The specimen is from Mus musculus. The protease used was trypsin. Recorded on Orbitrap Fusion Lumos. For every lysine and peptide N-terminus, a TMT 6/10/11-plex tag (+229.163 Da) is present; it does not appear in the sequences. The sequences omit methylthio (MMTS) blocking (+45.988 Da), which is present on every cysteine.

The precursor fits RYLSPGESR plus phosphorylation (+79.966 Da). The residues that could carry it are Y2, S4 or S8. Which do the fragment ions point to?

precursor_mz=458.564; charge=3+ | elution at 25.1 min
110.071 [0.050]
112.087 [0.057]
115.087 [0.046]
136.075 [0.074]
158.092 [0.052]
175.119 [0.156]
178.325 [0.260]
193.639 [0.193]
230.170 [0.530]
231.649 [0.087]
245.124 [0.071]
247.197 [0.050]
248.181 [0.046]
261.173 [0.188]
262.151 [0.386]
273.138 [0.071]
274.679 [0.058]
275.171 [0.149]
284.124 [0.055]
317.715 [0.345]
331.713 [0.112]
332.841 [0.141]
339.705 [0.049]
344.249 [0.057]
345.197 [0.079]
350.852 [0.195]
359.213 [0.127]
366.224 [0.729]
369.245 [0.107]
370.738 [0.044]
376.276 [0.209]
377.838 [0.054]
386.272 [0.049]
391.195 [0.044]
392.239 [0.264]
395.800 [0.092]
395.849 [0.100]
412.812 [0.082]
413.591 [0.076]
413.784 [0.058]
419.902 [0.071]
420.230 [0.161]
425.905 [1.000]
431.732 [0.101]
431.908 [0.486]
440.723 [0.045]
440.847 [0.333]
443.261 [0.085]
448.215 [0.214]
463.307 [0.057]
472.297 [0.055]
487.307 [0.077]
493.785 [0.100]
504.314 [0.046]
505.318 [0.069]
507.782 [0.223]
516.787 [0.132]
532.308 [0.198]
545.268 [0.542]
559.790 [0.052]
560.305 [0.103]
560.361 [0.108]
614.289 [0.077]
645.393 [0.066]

The modification lies on S4, hence RYLS(ph)PGESR. Localization to S4 is in line with b2 2+ at 275.171 and b3 2+ at 331.713; localization to Y2 is not. The evidence from y2 at 262.151, y4 at 448.215 and y5 at 545.268 fits S4 and not S8.

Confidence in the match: 0.99
Ion assignments: 112.087 [imm(R-NH3)], 136.075 [imm(Y)], 158.092 [y1-NH3], 175.119 [y1], 193.639 [b1 2+], 230.170 [tag ion], 245.124 [y2-NH3], 262.151 [y2], 273.138 [y5 2+], 275.171 [b2 2+], 284.124 [internal-PGE], 331.713 [b3 2+], 366.224 [b4-H3PO4 2+], 386.272 [b1], 391.195 [y3], 425.905 [precursor-H3PO4 3+], 443.261 [b6-H3PO4 2+], 448.215 [y4], 507.782 [b7-H3PO4 2+], 532.308 [b2-NH3], 545.268 [y5], 614.289 [y6-H3PO4], 645.393 [b3-NH3]